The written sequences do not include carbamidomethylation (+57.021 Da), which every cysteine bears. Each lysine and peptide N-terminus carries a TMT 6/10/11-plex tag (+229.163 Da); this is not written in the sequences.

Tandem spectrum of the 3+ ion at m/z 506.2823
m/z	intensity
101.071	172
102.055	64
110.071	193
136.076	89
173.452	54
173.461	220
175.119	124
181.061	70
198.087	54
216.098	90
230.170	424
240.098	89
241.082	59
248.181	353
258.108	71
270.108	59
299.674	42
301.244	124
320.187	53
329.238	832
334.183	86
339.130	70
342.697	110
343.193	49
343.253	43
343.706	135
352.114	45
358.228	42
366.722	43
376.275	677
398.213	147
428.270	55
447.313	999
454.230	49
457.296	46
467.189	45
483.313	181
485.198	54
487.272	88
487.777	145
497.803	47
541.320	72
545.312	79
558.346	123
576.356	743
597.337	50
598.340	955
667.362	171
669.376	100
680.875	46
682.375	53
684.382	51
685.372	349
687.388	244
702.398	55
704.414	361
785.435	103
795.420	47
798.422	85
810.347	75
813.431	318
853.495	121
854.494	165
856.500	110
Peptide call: VPGDSQQEAK
Estimated probability: 0.99
Not ruled out: nothing close
PTMs: only the fixed ones
Error: -3.2 ppm
Observed mass: 1515.825 Da
Stretches of unproven order: P2-G3
Peak identities:
101.071	172	immonium Q
102.055	64	immonium E
110.071	193	unassigned
136.076	89	unassigned
173.452	54	unassigned
173.461	220	unassigned
175.119	124	unassigned
181.061	70	unassigned
198.087	54	internal-SQ-H2O
216.098	90	internal-SQ
230.170	424	whole tag
240.098	89	internal-QE-H2O
241.082	59	unassigned
248.181	353	unassigned
258.108	71	internal-QE
270.108	59	internal-PGD
299.674	42	unassigned
301.244	124	a1+
320.187	53	unassigned
329.238	832	b1+
334.183	86	unassigned
339.130	70	unassigned
342.697	110	unassigned
343.193	49	unassigned
343.253	43	unassigned
343.706	135	y4-H2O++
352.114	45	unassigned
358.228	42	unassigned
366.722	43	unassigned
376.275	677	y1+
398.213	147	unassigned
428.270	55	unassigned
447.313	999	y2+
454.230	49	unassigned
457.296	46	unassigned
467.189	45	unassigned
483.313	181	b3+
485.198	54	internal-PGDSQ
487.272	88	unassigned
487.777	145	unassigned
497.803	47	unassigned
541.320	72	unassigned
545.312	79	unassigned
558.346	123	y3-H2O+
576.356	743	y3+
597.337	50	unassigned
598.340	955	b4+
667.362	171	b5-H2O+
669.376	100	unassigned
680.875	46	unassigned
682.375	53	unassigned
684.382	51	unassigned
685.372	349	b5+
687.388	244	y4-NH3+
702.398	55	unassigned
704.414	361	y4+
785.435	103	a6+
795.420	47	b6-H2O+
798.422	85	unassigned
810.347	75	unassigned
813.431	318	b6+
853.495	121	unassigned
854.494	165	unassigned
856.500	110	unassigned

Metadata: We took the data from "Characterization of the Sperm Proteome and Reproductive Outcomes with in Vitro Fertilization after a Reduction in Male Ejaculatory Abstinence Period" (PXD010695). Material from Homo sapiens was analysed. Sample conditions: material: sperm from semen; clinical group: normal. The proteins underwent trypsin digestion. The peptide ions were fragmented by HCD; the mass spectrometer was Orbitrap Fusion.